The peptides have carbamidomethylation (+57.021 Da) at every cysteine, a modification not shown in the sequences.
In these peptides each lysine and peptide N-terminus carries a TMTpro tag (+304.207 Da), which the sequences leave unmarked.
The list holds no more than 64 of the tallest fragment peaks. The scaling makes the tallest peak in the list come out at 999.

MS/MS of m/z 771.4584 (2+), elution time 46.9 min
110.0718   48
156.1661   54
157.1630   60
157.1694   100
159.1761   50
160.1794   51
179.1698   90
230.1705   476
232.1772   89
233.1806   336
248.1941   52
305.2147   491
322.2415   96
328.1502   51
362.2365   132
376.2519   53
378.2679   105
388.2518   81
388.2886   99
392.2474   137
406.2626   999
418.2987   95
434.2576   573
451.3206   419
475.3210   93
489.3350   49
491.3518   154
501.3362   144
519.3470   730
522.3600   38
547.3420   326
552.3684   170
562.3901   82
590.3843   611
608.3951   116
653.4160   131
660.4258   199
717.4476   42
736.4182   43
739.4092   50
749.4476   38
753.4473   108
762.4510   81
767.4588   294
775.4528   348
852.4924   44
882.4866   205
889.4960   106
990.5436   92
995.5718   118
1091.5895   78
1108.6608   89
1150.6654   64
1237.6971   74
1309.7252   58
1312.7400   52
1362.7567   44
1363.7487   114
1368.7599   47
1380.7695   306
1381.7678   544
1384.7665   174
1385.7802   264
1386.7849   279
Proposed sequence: EIIDNTTK, 99%
Modifications: only the fixed ones | Molecular formula: C55[13C]14H118N12[15N]4O22 | Theoretical neutral mass: 1540.8958 Da | Mass error: +4.2 ppm | Backbone bonds with an ion: 7 of 7 | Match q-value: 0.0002 | Protein: Unconventional myosin-X (MYO10, Q9HD67) | Measured neutral mass: 1540.902 Da
Annotation: intact tag (305.2147), a1 (406.2626), b1 (434.2576), y1 (451.3206), a2 (519.3470), b2 (547.3420), y2 (552.3684), y3 (653.4160), b3 (660.4258), y4-H2O (749.4476), precursor-H2O++ (762.4510), y4 (767.4588), b4 (775.4528), y5 (882.4866), b5 (889.4960), b6 (990.5436), y6 (995.5718), b7 (1091.5895), y7 (1108.6608)

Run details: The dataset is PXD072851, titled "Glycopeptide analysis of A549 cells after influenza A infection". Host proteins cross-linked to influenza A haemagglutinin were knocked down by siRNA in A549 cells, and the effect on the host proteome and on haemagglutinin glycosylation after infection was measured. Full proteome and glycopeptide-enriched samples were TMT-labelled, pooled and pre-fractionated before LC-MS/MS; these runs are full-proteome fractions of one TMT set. Recorded for this sample: organism: Homo sapiens; influenza A virus; strain: A549; material: cells; fraction: F13. Proteolysis: trypsin. Fragmentation: HCD.